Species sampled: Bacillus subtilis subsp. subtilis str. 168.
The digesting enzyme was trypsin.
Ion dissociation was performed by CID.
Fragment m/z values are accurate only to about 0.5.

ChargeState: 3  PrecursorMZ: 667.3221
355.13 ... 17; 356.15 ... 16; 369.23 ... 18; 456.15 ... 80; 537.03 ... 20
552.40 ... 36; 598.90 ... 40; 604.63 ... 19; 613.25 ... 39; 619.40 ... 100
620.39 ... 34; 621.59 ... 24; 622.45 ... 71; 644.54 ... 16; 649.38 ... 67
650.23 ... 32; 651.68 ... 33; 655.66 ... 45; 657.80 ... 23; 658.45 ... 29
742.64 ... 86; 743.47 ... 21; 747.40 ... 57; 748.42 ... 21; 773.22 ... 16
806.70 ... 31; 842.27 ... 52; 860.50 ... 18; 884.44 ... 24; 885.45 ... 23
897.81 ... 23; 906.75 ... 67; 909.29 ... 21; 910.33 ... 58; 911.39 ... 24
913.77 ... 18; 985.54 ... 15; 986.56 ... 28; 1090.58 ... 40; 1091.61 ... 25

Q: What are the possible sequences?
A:
1. STEAKPVFTEYQYSGHR	0.99

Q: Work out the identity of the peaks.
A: {"369.23": "y3", "456.15": "y4", "619.40": "y5", "747.40": "y6", "910.33": "y7", "644.54": "y10(2+)", "742.64": "y12(2+)", "806.70": "y13(2+)", "842.27": "y14(2+)", "906.75": "y15(2+)", "860.50": "b8", "1090.58": "b10", "773.22": "b13(2+)", "913.77": "b16(2+)", "537.03": "b10-18(2+)", "620.39": "y5 M+1", "748.42": "y6 M+1", "911.39": "y7 M+1", "1091.61": "b10 M+1"}

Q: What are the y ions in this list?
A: y3, y4, y5, y6, y7, y10, y12, y13, y14 and y15.